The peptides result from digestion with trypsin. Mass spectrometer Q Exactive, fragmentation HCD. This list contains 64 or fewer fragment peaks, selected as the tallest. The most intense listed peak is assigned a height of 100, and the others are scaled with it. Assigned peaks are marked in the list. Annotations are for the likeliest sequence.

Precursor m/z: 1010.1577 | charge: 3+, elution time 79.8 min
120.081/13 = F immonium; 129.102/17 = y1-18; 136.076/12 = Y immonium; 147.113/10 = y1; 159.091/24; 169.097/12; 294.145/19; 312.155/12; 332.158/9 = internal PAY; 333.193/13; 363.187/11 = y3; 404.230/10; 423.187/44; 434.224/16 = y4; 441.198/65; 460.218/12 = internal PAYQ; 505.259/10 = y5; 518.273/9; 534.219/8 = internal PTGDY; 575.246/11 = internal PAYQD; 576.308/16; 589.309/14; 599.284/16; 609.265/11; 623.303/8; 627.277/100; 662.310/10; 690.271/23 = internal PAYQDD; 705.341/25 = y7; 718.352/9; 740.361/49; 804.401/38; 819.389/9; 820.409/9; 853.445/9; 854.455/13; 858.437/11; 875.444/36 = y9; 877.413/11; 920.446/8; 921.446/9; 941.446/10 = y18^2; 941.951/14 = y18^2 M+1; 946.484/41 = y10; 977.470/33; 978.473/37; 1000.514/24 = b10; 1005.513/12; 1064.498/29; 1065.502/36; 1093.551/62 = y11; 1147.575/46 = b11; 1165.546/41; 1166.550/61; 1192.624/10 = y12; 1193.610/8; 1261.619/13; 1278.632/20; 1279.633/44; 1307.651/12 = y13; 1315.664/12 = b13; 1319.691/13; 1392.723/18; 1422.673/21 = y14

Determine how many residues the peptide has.
Length: 29 residues.

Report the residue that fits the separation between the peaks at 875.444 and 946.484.
Peak-to-peak difference 71.040; matches alanine (A), residue mass 71.037.

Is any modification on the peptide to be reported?
Negative.

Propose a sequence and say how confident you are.
#1 AAKPTGDYPVFPAYQDDVFAAVEAAASEK, near certain

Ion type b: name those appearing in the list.
b10, b11 and b13.

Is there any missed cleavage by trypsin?
It has none.

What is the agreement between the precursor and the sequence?
Using the theoretical m/z of 1010.1573, one obtains an error of +0.4 ppm.